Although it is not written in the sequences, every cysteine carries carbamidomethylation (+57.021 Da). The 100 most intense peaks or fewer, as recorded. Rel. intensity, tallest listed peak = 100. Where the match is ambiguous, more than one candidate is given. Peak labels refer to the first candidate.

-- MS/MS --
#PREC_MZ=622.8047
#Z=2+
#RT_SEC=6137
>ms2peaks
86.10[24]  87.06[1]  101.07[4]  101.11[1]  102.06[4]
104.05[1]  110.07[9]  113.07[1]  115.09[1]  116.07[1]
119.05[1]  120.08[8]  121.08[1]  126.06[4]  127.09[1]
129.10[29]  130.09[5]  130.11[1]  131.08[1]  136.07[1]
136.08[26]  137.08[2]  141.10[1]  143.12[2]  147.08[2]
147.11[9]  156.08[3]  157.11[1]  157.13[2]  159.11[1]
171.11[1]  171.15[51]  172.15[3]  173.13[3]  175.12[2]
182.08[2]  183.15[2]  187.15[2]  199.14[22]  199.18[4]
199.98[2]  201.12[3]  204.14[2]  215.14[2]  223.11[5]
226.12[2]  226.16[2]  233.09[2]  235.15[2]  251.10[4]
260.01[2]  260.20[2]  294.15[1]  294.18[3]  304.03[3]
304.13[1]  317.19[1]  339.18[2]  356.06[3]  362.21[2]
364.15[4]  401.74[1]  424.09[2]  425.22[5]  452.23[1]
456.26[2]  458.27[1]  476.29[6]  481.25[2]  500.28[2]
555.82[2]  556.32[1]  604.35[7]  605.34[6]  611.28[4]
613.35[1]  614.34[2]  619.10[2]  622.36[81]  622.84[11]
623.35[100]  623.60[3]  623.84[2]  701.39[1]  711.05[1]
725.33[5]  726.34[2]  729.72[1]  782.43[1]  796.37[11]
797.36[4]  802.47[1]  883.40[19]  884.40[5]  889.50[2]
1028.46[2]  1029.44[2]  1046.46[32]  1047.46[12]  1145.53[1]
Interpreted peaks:
y1	147.11
y2	294.18
y3	425.22
y6	725.33
y7	796.37
y8	883.40
y9	1046.46
y10	1145.53
b2	199.14
b3	362.21
y1-H2O	129.10
y1-NH3	130.09
y9-H2O	1028.46
y9-NH3	1029.44
a2	171.15
internal-YS-CO	223.11
internal-YS-H2O	233.09
internal-YS	251.10
imm(N)	87.06
imm(K)	101.11
imm(E)	102.06
imm(M)	104.05
imm(F)	120.08
imm(Y)	136.08
imm(F) isotope	121.08
y1-H2O isotope	130.11
imm(Y) isotope	137.08
a2 isotope	172.15
y6 isotope	726.34
y7 isotope	797.36
y8 isotope	884.40
y9 isotope	1047.46
Top hit: VVYSANGEMFK - 99%
Mods: none | Mass error: +3.3 ppm | Explained intensity: 44% | Bonds covered: 8 of 10 | Order taken from the database: N6-E8

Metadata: Origin (species): Homo sapiens. Sample details: material: glioblastoma cell line cells. Peptide fragmentation: HCD.